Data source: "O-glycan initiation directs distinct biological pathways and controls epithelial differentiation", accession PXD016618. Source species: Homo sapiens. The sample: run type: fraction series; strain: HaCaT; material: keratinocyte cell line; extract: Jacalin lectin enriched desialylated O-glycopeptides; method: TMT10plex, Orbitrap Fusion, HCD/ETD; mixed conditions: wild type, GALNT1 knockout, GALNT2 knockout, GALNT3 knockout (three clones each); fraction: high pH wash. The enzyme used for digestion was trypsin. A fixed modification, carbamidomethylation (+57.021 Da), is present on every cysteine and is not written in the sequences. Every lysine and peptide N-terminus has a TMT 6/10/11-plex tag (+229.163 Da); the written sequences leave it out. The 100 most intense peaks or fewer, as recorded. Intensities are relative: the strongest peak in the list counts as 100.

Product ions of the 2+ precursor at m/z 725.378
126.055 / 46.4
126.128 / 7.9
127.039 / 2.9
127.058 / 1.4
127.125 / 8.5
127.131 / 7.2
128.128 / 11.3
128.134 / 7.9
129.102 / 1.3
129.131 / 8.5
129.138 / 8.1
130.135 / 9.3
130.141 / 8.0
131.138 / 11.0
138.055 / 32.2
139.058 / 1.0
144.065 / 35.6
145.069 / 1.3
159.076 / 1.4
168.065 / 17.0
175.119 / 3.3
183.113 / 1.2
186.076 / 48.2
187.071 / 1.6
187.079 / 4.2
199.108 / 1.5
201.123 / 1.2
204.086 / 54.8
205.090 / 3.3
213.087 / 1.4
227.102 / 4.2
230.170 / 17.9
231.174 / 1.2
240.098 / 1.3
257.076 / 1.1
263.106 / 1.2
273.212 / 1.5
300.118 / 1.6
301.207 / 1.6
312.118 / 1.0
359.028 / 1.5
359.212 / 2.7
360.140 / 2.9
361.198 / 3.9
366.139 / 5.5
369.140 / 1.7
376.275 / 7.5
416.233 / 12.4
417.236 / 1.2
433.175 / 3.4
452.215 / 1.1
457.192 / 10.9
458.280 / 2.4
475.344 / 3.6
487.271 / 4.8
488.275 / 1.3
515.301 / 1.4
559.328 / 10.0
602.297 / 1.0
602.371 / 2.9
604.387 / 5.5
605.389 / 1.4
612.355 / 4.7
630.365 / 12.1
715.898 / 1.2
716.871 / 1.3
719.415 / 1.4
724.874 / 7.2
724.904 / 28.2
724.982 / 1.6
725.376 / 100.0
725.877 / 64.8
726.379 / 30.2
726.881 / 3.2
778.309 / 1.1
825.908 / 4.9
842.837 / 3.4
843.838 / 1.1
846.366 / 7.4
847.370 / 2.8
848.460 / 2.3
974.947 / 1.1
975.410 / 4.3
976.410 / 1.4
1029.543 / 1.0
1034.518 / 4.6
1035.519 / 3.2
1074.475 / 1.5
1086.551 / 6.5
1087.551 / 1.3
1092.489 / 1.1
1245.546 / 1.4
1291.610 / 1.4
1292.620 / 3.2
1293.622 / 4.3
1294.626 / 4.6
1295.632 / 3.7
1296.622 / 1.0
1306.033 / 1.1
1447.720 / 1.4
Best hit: ADGEEDEVK
Estimated probability: 90%
Calculated mass: 1448.7400 Da | Explained intensity: 46% | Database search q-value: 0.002 | Taxon: Homo sapiens | Order not fixed by the main ion series: G3-E4
Matched peaks: 376.275 y1 +K | 475.344 y2 +V | 604.387 y3 +E | 719.415 y4 +D | 848.460 y5 +E | 1034.518 y7 +GE | 301.207 b1 +A | 416.233 b2 +D | 602.297 b4 +GE | 846.366 b6 +ED | 975.410 b7 +E | 1074.475 b8 +V | 273.212 a1 | 725.376 p(2+) | 230.170 cleaved tag | 126.128 reporter | 127.125 reporter | 127.131 reporter | 128.128 reporter | 128.134 reporter | 129.131 reporter | 129.138 reporter | 130.135 reporter | 130.141 reporter | 131.138 reporter | 231.174 cleaved tag iso1 | 417.236 b2 iso1 | 605.389 y3 iso1 | 725.877 p(2+) iso1 | 726.379 p(2+) iso2 | 726.881 p(2+) iso3 | 847.370 b6 iso1 | 976.410 b7 iso1 | 1035.519 y7 iso1